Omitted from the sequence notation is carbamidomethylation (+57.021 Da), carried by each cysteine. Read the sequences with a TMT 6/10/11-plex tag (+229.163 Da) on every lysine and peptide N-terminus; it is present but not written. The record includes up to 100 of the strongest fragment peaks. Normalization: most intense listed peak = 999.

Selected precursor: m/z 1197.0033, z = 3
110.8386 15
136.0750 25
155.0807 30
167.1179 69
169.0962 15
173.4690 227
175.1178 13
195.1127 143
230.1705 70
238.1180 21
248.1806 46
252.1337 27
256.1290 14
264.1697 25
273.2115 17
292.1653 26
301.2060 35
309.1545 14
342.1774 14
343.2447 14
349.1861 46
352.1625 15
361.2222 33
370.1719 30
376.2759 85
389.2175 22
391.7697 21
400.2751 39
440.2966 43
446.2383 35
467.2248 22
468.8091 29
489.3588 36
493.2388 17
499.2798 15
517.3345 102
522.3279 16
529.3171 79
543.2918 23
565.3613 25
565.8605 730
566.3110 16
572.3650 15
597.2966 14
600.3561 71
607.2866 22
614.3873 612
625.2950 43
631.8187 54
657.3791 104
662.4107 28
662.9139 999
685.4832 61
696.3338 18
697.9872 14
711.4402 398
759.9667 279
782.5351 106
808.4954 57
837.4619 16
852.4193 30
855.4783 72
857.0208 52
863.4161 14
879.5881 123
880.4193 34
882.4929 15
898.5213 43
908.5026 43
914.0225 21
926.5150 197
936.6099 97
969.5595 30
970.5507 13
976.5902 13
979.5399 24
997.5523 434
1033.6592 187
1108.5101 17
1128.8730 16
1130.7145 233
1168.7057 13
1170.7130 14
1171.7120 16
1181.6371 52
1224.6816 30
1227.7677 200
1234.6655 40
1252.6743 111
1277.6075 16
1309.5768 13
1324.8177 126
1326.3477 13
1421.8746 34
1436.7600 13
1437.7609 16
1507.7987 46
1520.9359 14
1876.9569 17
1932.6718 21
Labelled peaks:
y1: 376.2759
y2: 489.3588
y4: 685.4832
y4++: 343.2447
y5: 782.5351
y5++: 391.7697
y6: 879.5881
y6++: 440.2966
y7: 936.6099
y7++: 468.8091
y8: 1033.6592
y8++: 517.3345
y9: 1130.7145
y9++: 565.8605
y10: 1227.7677
y10++: 614.3873
y11: 1324.8177
y11++: 662.9139
y12: 1421.8746
y12++: 711.4402
y13++: 759.9667
y14++: 808.4954
y15++: 857.0208
b1: 301.2060
b2: 400.2751
b3: 529.3171
b4: 600.3561
b5: 657.3791
b7: 855.4783
b8: 926.5150
b9: 997.5523
b11: 1181.6371
b12: 1252.6743
b14: 1436.7600
b15: 1507.7987
b20: 1876.9569
b7-H2O: 837.4619
b8-H2O: 908.5026
b9-H2O: 979.5399
b12-H2O: 1234.6655
a1: 273.2115
a4: 572.3650
a8: 898.5213
a9: 969.5595
a12: 1224.6816
internal-GP: 155.0807
internal-PP-CO: 167.1179
internal-AP: 169.0962
internal-PP: 195.1127
internal-GPT-H2O: 238.1180
internal-PPG: 252.1337
internal-GPT: 256.1290
internal-PPP: 292.1653
internal-PPPG: 349.1861
internal-PSGGA: 370.1719
internal-PPPP: 389.2175
internal-PPPPG: 446.2383
internal-PSGGAP: 467.2248
internal-PPPPPG: 543.2918
cleaved tag: 230.1705
b14 iso1: 1437.7609
Likeliest peptide: AVEAGPTAAPSAPSAPSGGAPPPPPPPPGPPPVLK
Match confidence: 0.99
Also possible: none
Mods: only the fixed ones | Chemical formula: C160[13C]8H264N38[15N]2O46 | Theoretical neutral mass: 3587.9757 Da | Backbone bonds with an ion: 26 of 34 | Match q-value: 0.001 | Observed mass: 3587.988 Da

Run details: Sample: Thermochaetoides thermophila. The peptides result from digestion with trypsin. MS/MS on Q Exactive Plus, fragmentation by HCD.